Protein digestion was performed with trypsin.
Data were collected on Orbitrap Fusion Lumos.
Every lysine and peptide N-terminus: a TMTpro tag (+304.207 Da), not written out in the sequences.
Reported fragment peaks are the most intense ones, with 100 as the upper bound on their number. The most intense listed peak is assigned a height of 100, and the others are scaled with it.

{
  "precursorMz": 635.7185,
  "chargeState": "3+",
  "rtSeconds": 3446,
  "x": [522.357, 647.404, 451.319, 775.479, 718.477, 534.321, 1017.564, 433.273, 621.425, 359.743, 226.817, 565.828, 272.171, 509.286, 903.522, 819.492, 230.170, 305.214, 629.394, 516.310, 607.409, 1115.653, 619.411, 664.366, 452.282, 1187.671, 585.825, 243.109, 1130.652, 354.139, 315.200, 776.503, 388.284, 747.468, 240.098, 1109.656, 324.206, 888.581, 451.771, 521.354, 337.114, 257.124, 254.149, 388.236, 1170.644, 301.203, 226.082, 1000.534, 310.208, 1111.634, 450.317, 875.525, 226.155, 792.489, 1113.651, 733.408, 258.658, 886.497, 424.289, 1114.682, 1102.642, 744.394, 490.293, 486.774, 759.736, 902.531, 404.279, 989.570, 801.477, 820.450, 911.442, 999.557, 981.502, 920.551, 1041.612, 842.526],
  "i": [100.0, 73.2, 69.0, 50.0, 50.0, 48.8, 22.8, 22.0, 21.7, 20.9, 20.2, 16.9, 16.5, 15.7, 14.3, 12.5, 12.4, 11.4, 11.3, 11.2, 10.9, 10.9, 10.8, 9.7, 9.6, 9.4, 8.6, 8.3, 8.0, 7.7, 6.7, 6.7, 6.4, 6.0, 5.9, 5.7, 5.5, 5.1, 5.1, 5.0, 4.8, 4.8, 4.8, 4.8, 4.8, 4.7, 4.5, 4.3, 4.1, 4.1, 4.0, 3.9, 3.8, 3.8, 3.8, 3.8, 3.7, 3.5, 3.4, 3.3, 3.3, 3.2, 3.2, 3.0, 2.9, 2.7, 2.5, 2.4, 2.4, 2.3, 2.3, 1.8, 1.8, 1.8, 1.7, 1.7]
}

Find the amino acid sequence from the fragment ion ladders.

The precursor, m/z 635.7185 with charge state 3+, has neutral mass 1904.134 Da.

Start at 19.018 (water plus a proton) and follow the y series from the C-terminus:
y1 451.319: +432.301 = K(+304.21)
y2 522.357: +71.038 = A
y3 621.425: +99.068 = V
y4 718.477: +97.052 = P
y6 888.581: +170.104 = a gap consistent with A + V, or G + L/I
Whole peptide (MH+) minus the last y ion: 1016.56 = an open gap

b series from the N-terminal end, starting value H+ (1.007):
b1 433.273: +432.266 = Q with the terminal +304.21
b2 534.321: +101.048 = T
b3 647.404: +113.083 = L/I
b5 903.522: +256.118 = possibly Q + Q
b6 1017.564: +114.042 = N
b7 1130.652: +113.088 = L/I
b8 1187.671: +57.019 = G

From these steps alone: QTL(256.118 Da)NLGPVAK. Any L could be I.

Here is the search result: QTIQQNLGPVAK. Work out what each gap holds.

QQ weighs 256.117, for the gap of 256.118.
Whole peptide: calculated 1904.134 Da, measured 1904.134.

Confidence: high
Fragment assignments:
y1	451.319
y2	522.357
y3	621.425
y4	718.477
y4++	359.743
y6	888.581
b1	433.273
b2	534.321
b3	647.404
b5	903.522
b6	1017.564
b7	1130.652
b8	1187.671
y8-NH3	1113.651
b2-H2O	516.310
b3-H2O	629.394
b5-NH3	886.497
b6-H2O	999.557
b6-NH3	1000.534
b8-NH3	1170.644
a3	619.411
a5	875.525
a6	989.570
internal QN	243.109
internal GPV	254.149
internal QQ	257.124
whole tag	305.214